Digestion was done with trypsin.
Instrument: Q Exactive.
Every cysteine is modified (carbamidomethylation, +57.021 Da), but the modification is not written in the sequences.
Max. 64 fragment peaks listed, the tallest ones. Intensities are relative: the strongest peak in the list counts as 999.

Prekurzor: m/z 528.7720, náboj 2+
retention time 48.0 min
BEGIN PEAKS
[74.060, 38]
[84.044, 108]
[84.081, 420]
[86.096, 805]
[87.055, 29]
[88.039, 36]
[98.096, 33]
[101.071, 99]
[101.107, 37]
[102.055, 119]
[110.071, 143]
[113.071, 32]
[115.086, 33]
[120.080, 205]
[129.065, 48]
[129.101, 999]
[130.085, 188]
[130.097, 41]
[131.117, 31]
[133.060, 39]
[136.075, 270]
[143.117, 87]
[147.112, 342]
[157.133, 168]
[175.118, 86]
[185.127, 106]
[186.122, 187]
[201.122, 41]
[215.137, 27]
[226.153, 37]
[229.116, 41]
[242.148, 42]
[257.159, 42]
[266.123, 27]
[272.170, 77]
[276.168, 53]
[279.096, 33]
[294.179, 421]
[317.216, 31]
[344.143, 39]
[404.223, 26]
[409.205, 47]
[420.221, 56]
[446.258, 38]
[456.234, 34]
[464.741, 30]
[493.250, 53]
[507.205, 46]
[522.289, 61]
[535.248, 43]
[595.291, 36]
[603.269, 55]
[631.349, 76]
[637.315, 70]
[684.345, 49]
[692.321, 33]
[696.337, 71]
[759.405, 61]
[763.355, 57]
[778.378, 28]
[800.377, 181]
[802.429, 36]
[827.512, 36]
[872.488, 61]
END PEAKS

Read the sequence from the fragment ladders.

From precursor m/z 528.7720 and charge 2+, the neutral mass comes to 1055.529 Da.

The y series is read from the C-terminus and starts from water plus a proton (19.018):
y1 147.112: +128.094 = K
y2 294.179: +147.067 = F
y3 409.205: +115.026 = D
y4 522.289: +113.084 = L/I
y5 637.315: +115.026 = D
y6 800.377: +163.062 = Y
Step from the final y ion to the whole peptide (MH+): 256.16 = a gap (could be K + Q, in either order)

Start at 1.007 (a proton) and follow the b series from the N-terminus:
b(n) 129.065: +128.058 = a gap (could be Q, or A + G, in either order)
b(n) 257.159: +128.094 = K
b(n) 420.221: +163.062 = Y
b(n) 535.248: +115.027 = D
b(n) 763.355: +228.107 = a gap (could be D + L/I, or E + V, or M + P, in either order)
Subtracting water and the last b ion from MH+: 275.17 = a gap (could be F + K, in either order)

What the steps support is <128.058>KYDLDFK; they leave the rest open. L is written for L/I.

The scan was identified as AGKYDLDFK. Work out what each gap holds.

128.058: AG, 128.059 by calculation
The whole peptide comes to 1055.529 Da, against 1055.529 measured.

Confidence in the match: 99%
Annotation: 84.081: imm K-NH3 | 86.096: imm L/I | 88.039: imm D | 101.071: a2 | 101.107: imm K | 120.080: imm F | 129.065: b2 | 129.101: y1-H2O | 130.085: y1-NH3 | 136.075: imm Y | 147.112: y1 | 186.122: GK internal | 201.122: DL-CO internal | 229.116: DL internal | 257.159: b3 | 276.168: y2-H2O | 279.096: YD internal | 294.179: y2 | 344.143: DLD internal | 409.205: y3 | 420.221: b4 | 464.741: y7++ | 493.250: y8++ | 507.205: YDLD internal | 522.289: y4 | 535.248: b5 | 637.315: y5 | 763.355: b7 | 800.377: y6
Another precursor seems to contribute: AILQNIQTR/2 at m/z 528.81, with 175.118: y1 | 185.127: b2 | 404.223: y3 | 631.349: y5 | 759.405: y6 | 872.488: y7